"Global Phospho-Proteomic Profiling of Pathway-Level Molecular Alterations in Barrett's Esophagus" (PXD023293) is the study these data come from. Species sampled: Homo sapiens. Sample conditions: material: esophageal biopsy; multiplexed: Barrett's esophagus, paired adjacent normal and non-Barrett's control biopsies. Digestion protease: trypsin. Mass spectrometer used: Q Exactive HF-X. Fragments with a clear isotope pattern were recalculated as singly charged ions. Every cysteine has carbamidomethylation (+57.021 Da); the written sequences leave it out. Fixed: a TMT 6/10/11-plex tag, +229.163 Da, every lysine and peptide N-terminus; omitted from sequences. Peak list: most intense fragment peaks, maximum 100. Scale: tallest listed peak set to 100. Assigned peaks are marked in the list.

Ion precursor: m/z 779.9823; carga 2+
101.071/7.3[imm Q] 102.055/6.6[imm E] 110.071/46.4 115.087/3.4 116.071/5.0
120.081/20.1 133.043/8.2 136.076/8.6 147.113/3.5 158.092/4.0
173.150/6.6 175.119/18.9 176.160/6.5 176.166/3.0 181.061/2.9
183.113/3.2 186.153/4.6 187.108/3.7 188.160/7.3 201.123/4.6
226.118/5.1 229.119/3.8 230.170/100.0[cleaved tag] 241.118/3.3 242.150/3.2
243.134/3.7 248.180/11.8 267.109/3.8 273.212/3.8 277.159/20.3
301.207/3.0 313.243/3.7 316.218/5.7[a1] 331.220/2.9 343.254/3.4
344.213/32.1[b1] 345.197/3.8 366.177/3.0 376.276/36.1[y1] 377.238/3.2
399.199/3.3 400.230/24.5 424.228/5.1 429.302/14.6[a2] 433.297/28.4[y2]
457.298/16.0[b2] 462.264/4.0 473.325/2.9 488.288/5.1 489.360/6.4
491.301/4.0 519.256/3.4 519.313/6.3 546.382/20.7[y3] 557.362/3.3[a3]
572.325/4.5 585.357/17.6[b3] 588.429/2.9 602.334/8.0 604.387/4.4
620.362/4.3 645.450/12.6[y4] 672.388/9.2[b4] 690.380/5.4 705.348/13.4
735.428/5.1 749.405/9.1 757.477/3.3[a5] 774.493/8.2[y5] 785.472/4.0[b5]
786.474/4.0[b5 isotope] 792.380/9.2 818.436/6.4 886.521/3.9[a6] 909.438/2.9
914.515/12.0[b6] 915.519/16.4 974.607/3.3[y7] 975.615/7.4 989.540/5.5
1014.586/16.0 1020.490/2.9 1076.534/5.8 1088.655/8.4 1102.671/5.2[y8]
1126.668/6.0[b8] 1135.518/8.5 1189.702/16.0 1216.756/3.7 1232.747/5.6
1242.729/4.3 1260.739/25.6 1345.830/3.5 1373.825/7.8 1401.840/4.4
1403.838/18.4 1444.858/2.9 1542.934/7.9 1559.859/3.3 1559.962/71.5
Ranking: {"NIQSLEVIGK": "very strong, 99%"}
PTMs: only the fixed ones; Elemental formula: C64[13C]8H125N15[15N]2O20; Monoisotopic mass: 1557.9496 Da; Mass error: +0.3 ppm; Bonds covered: 9 of 9; Protein match: Platelet basic protein (PPBP, P02775); Organism: Homo sapiens; Order taken from the database: none